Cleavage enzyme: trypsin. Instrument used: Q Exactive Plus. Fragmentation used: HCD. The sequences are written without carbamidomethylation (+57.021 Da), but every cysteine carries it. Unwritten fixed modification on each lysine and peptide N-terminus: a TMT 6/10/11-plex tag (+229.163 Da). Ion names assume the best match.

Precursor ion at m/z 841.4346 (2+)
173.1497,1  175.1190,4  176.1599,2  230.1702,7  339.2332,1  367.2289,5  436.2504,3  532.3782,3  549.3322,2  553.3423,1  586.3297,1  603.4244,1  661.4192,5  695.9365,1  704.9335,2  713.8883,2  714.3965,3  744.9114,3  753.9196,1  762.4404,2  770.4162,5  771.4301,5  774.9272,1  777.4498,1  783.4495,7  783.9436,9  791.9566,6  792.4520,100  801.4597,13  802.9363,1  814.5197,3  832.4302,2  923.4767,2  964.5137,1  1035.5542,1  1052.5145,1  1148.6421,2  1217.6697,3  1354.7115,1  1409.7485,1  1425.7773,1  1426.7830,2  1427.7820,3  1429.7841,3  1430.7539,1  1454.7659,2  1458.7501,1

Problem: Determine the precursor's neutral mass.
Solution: 1680.855 Da, i.e. (m/z − 1.00728) × 2.

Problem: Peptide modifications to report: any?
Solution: Yes, this peptide carries phosphorylation on S2.

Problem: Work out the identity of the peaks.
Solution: 175.1190 [y1 +R], 532.3782 [y2 +K], 661.4192 [y3 +E], 964.5137 [y6 +STD], 1035.5542 [y7 +A], 1148.6421 [y8 +L], 367.2289 [b1 +H], 1217.6697 [y9-H3PO4], 436.2504 [b2-H3PO4], 549.3322 [b3-H3PO4], 923.4767 [b7-H3PO4], 1052.5145 [b8-H3PO4], 339.2332 [a1], 792.4520 [parent-H3PO4^2+], 832.4302 [parent-H2O^2+], 230.1702 [cleaved tag]

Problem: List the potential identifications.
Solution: HS[Phospho]LASTDEKR (prob. 99%)

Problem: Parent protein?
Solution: Prolow-density lipoprotein receptor-related protein 1 (Lrp1, Q91ZX7), residues 4520 to 4529.

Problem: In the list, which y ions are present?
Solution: y1, y2, y3, y6, y7 and y8.

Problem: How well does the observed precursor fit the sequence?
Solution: The error is -3.3 ppm, given a calculated m/z of 841.4374.

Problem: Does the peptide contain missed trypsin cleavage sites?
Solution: The chain stayed uncut after K9, which makes 1.